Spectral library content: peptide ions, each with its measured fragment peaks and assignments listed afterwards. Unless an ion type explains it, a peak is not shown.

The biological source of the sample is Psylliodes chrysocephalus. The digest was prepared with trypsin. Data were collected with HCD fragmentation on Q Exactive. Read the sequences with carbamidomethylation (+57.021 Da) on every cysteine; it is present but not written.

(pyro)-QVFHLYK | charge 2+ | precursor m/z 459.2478
72.08/0.24 Imm-V
84.04/0.13 a1
84.08/0.37 Imm-K-NH3
86.10/1.00 Imm-L/I
101.07/0.05 Imm-Q
110.07/0.29 Imm-H
120.08/0.67 Imm-F
129.10/0.54 y1-H2O
130.09/0.40 y1-NH3
136.08/0.31 Imm-Y
147.11/0.63 y1
183.11/0.37 a2
211.11/0.05 b2
257.14/0.04 int(FH-CO)
280.66/0.23 y4^2+
285.13/0.11 int(FH)
292.16/0.04 y2-H2O
310.18/0.33 y2
354.20/0.29 y5^2+
423.26/0.21 y3
467.24/0.22 a4
495.23/0.40 b4
560.32/0.14 y4
580.32/0.10 a5
608.32/0.20 b5
707.38/0.06 y5
771.38/0.04 b6
Chance of being right: 99%

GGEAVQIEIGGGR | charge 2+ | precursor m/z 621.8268
86.10/0.26 Imm-L/I
101.07/0.05 Imm-Q
102.06/0.13 Imm-E
115.05/0.18 b2
143.12/0.07 int(AV-CO)
171.11/0.07 int(AV)
173.09/0.04 int(EA-CO)
175.12/0.19 y1
187.07/0.05 int(GE)
201.09/0.27 int(EA)
216.10/0.05 a3
228.13/0.11 int(VQ)
242.15/0.04 int(QI)
244.09/0.52 b3
258.11/0.10 int(GEA)
287.13/0.09 a4
289.16/0.07 y3
297.12/0.06 b4-H2O
299.17/0.06 int(AVQ)
315.13/0.76 b4
346.18/0.38 y4
386.20/0.20 a5
396.19/0.08 b5-H2O
406.22/0.08 y8-H2O^2+
414.20/0.22 b5
459.27/0.29 y5
542.25/0.07 b6
570.30/0.04 y6-H2O
588.31/0.61 y6
655.34/0.05 b7
701.39/0.65 y7
811.44/0.15 y8-H2O
812.43/0.23 y8-NH3
829.45/1.00 y8
928.52/0.35 y9
999.56/0.13 y10
Chance of being right: 99%

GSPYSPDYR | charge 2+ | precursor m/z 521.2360
117.07/0.14 a2
136.08/0.25 Imm-Y
145.06/0.15 b2
175.12/0.14 y1
224.10/0.10 b3-H2O
300.12/0.03 int(SPD)
338.18/1.00 y2
348.16/0.27 int(SPY)
440.20/0.17 y7-H2O^2+
449.21/0.88 y7^2+
550.26/0.35 y4
560.23/0.14 int(PYSPD)
619.28/0.03 y5-H2O
637.29/0.89 y5
800.36/0.45 y6
897.41/0.14 y7
Chance of being right: 99%